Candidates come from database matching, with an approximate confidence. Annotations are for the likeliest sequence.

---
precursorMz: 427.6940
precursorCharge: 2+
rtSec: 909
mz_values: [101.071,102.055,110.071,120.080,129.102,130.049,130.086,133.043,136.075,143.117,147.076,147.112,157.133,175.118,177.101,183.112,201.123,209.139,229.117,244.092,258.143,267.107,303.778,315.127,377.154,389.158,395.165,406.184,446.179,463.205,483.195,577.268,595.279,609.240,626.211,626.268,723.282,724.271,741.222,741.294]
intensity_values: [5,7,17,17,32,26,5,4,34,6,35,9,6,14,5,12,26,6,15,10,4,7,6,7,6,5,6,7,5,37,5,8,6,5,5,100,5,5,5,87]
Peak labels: y1 (175.12), y3 (406.18), y4 (463.21), y5 (626.27), y6 (741.29), b2 (229.12), y3-NH3 (389.16), y4-NH3 (446.18), y6-H2O (723.28), y6-NH3 (724.27), a2 (201.12), immonium C(cam) (133.04), immonium Y (136.08)
First choice: IDYGC(+57.02)AR
P(correct): 99%
PTMs: carbamidomethylation on C5
Calculated monoisotopic mass: 853.3752 Da
Share of listed intensity explained: 56%
Bonds covered: 5 of 6
Protein match: Death-associated protein kinase 3-like (LOC116288077, A0A6P8H5A6)
Precursor neutral mass: 853.373 Da
Residues the ladder does not order: C5-A6

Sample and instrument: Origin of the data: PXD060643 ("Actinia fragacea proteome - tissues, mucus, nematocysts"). The sample was obtained from Actinia fragacea. The sample: extract: SDT buffer protein extract, trypsin digest. Protease: trypsin. Recorded with HCD fragmentation (instrument: Q Exactive HF).